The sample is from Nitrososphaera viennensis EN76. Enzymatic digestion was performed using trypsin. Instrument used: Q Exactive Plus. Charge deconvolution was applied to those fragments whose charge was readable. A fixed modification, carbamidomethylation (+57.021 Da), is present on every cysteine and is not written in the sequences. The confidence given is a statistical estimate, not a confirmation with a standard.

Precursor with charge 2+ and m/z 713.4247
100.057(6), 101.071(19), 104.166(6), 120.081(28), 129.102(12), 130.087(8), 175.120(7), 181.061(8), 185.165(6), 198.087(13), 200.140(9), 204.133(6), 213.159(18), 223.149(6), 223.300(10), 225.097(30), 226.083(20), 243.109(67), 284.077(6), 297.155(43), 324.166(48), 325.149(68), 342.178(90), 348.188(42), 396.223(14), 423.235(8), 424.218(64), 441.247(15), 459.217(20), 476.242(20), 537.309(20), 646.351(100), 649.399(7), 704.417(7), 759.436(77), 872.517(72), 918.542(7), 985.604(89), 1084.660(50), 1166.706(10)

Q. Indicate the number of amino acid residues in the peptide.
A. It has 14 residues.

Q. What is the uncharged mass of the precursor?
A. The value is 1424.835 Da, the product of (m/z − 1.00728) and 2.

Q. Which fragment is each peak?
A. 204.133 -> y2, 348.188 -> y4, 476.242 -> y5, 646.351 -> y7, 759.436 -> y8, 872.517 -> y9, 985.604 -> y10, 1084.660 -> y11, 649.399 -> y13++, 243.109 -> b2, 342.178 -> b3, 441.247 -> b4, 129.102 -> y1-H2O, 130.087 -> y1-NH3, 459.217 -> y5-NH3, 1166.706 -> y12-NH3, 225.097 -> b2-H2O, 226.083 -> b2-NH3, 324.166 -> b3-H2O, 325.149 -> b3-NH3, 423.235 -> b4-H2O, 424.218 -> b4-NH3, 537.309 -> b5-NH3, 101.071 -> a1, 704.417 -> precursor-H2O++, 185.165 -> int(VL-CO), 213.159 -> int(VL)

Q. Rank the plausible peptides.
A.
  QNVVLLLGIQGSGK (99%)

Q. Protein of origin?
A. Signal recognition particle 54 kDa protein (srp54, A0A060HKW9), residues 116 to 129.

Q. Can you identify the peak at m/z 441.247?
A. At m/z 441.247 the ion is b4, which denotes the first 4 residues (QNVV), charge 1+.